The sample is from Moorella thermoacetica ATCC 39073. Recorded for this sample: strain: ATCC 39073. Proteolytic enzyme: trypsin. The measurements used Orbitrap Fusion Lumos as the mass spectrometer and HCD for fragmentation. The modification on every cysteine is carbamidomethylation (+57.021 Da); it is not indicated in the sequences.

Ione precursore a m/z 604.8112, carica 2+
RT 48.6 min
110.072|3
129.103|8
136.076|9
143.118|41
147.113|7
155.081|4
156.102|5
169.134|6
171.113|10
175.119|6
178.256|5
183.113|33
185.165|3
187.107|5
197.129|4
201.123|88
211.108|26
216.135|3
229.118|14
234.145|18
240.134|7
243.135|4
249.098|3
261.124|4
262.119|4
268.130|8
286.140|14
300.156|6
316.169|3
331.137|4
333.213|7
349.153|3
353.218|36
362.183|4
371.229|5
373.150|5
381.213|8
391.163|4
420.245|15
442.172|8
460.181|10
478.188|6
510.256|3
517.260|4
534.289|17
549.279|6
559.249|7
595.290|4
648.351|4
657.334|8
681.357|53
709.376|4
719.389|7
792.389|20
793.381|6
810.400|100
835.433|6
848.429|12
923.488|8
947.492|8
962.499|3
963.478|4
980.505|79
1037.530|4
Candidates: {"EVGIEFNSVSK": 0.99}
Molecular formula: C53H85N13O19 | Mass error: -0.5 ppm | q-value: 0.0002 | Observed mass: 1207.608 Da | Residues whose order the peaks leave open: E1-V2
Fragment matches:
  147.113 y1
  234.145 y2
  333.213 y3
  420.245 y4
  534.289 y5
  681.357 y6
  810.400 y7
  923.488 y8
  980.505 y9
  229.118 b2
  286.140 b3
  129.103 y1-18
  216.135 y2-18
  517.260 y5-17
  792.389 y7-18
  962.499 y9-18
  963.478 y9-17
  211.108 b2-18
  268.130 b3-18
  381.213 b4-18
  510.256 b5-18
  201.123 a2
  143.118 int GI-28
  171.113 int GI
  187.107 int SV
  243.135 int IE
  262.119 int FN
  300.156 int GIE
  349.153 int FNS
  373.150 int EFN-18
  391.163 int EFN